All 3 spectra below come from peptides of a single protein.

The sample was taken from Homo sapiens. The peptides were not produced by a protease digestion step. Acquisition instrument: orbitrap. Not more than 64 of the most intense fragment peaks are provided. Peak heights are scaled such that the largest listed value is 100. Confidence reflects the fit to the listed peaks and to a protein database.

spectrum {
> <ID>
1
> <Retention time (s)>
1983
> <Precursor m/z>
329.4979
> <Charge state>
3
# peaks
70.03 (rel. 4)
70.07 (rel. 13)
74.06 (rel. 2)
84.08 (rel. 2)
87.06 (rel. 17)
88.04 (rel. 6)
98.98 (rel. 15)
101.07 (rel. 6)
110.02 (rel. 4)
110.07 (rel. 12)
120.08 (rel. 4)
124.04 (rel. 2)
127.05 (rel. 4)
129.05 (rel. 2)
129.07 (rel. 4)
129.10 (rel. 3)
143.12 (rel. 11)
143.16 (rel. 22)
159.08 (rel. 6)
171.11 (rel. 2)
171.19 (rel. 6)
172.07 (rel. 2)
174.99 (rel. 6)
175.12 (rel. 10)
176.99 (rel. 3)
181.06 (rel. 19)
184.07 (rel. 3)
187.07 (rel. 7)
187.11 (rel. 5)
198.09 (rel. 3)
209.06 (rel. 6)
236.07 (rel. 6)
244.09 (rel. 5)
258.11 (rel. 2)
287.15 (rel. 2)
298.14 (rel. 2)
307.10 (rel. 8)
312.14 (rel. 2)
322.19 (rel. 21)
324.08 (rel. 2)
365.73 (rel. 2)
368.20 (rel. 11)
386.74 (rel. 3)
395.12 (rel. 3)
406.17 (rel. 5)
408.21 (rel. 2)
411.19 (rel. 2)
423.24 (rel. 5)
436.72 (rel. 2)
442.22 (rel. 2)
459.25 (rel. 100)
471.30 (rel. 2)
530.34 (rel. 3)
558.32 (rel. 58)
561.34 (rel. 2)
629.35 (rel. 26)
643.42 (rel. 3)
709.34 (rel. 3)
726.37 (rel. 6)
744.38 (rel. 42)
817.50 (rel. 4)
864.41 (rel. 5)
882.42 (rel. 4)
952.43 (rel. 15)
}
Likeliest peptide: NGADAVHFR
Estimated confidence: 99%
Peak identities:
- 175.12: y1
- 322.19: y2
- 459.25: y3
- 558.32: y4
- 629.35: y5
- 744.38: y6
- 408.21: y7^2
- 436.72: y8^2
- 172.07: b2
- 442.22: y3-NH3
- 726.37: y6-H2O
- 87.06: a1
- 101.07: internal GA-CO
- 129.07: internal GA
- 143.12: internal AV-CO
- 159.08: internal AD-CO
- 171.11: internal AV
- 187.07: internal AD
- 244.09: internal GAD
- 258.11: internal ADA
- 88.04: Imm-D
- 110.07: Imm-H
- 120.08: Imm-F

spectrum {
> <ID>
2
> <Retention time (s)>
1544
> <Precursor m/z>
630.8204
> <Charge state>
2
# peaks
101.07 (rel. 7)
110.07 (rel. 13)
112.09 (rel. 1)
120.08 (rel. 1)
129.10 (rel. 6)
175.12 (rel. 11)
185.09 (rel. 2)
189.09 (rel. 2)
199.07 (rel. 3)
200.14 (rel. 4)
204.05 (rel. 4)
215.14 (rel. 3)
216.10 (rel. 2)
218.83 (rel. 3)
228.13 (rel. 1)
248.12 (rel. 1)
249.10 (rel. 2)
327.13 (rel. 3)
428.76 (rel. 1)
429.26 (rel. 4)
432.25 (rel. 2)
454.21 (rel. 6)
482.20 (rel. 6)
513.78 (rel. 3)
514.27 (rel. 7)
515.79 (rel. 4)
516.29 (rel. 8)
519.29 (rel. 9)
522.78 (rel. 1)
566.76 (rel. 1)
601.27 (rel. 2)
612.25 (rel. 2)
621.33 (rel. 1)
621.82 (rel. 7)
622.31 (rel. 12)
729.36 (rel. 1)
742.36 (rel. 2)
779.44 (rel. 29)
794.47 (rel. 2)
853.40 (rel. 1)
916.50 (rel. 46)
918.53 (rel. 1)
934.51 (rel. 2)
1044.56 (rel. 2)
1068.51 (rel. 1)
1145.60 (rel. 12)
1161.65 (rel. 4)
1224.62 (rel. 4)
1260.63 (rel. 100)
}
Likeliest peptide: DTQHFISKER
Estimated confidence: 99%
Peak identities:
- 175.12: y1
- 432.25: y3
- 519.29: y4
- 779.44: y6
- 916.50: y7
- 1044.56: y8
- 522.78: y8^2
- 1145.60: y9
- 482.20: b4
- 742.36: b6
- 513.78: y8-H2O^2
- 514.27: y8-NH3^2
- 199.07: b2-H2O
- 327.13: b3-H2O
- 1068.51: b9-H2O
- 189.09: a2
- 454.21: a4
- 621.82: prec-H2O^2
- 622.31: prec-NH3^2
- 1260.63: prec
- 101.07: Imm-Q
- 110.07: Imm-H
- 112.09: Imm-R-NH3
- 120.08: Imm-F

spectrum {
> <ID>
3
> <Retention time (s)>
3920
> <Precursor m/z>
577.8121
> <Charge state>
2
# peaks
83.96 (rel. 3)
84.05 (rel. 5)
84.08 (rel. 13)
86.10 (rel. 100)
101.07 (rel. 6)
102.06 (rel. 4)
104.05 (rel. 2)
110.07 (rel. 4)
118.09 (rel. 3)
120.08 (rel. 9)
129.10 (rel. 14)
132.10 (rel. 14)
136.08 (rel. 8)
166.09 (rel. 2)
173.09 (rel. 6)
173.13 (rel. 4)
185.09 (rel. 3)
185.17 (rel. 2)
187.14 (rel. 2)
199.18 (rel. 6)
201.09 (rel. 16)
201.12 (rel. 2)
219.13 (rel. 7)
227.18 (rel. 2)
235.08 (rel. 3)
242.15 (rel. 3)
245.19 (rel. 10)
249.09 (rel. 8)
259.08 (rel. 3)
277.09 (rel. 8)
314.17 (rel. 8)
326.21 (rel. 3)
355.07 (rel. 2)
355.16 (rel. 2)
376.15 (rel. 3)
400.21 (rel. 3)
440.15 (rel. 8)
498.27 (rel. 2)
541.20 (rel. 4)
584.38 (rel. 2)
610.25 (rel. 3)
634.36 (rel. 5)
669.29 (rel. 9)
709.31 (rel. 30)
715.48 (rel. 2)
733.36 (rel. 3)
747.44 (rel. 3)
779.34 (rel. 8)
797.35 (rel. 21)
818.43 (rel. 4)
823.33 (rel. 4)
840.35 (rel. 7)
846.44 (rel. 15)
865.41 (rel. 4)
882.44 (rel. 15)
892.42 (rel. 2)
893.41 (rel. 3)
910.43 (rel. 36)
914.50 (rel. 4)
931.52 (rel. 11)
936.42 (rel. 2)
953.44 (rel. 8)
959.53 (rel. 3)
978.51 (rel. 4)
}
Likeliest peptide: M(+15.99)EYTKQLIL
Estimated confidence: 99%
Peak identities:
- 132.10: y1
- 245.19: y2
- 715.48: y6
- 277.09: b2
- 440.15: b3
- 541.20: b4
- 669.29: b5
- 797.35: b6
- 910.43: b7
- 227.18: y2-H2O
- 259.08: b2-H2O
- 376.15: b3-CH4SO
- 733.36: b6-CH4SO
- 779.34: b6-H2O
- 892.42: b7-H2O
- 893.41: b7-NH3
- 959.53: b8-CH4SO
- 249.09: a2
- 882.44: a7
- 242.15: internal QL
- 84.05: Imm-E-H2O
- 84.08: Imm-K-NH3
- 86.10: Imm-L/I
- 101.07: Imm-Q
- 102.06: Imm-E
- 104.05: Imm-M
- 136.08: Imm-Y

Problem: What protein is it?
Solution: HEAT repeat-containing protein 1 (HEATR1, Q9H583).